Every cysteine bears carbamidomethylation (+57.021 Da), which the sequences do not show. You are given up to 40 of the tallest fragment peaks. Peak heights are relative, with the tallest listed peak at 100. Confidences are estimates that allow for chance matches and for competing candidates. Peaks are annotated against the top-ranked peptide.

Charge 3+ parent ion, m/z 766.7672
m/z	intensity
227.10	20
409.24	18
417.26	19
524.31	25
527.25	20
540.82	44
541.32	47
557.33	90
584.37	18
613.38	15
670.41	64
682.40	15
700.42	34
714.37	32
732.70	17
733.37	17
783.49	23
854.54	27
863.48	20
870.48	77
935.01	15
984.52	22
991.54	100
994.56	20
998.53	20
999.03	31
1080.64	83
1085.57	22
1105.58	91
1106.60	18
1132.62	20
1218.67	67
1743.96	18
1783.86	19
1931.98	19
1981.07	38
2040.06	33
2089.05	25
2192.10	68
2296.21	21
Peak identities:
- b3, 417.26
- PEALL internal, 524.31
- y10^2, 540.82
- y10^2 M+1, 541.32
- y5, 557.33
- b5, 613.38
- y6, 670.41
- b6-H2O, 682.40
- b6, 700.42
- b12-NH3^2, 714.37
- y7, 783.49
- y8, 854.54
- b7, 863.48
- b8, 991.54
- y10, 1080.64
- b9, 1105.58
- b10, 1218.67
Shortlist:
  FLRPVSYQNLPEALLPAELK: 99%
Modified residues: none
Chemical formula: C108H172N26O29
Bond coverage: 11 of 19
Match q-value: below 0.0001
Protein match: 2,5-dioxovalerate dehydrogenase (CCNA_02881, A0A0H3CBS0)
Protein positions: 491-510
Order taken from the database: F1-R3, P4-V5, P11-E12, P16-K20

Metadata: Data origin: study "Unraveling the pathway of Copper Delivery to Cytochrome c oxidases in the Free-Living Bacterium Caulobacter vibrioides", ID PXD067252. Taxonomy: Caulobacter vibrioides NA1000. Recorded for this sample: strain: NA1000; material: whole cells. The protein sample was treated with trypsin for digestion. Acquired on timsTOF Pro.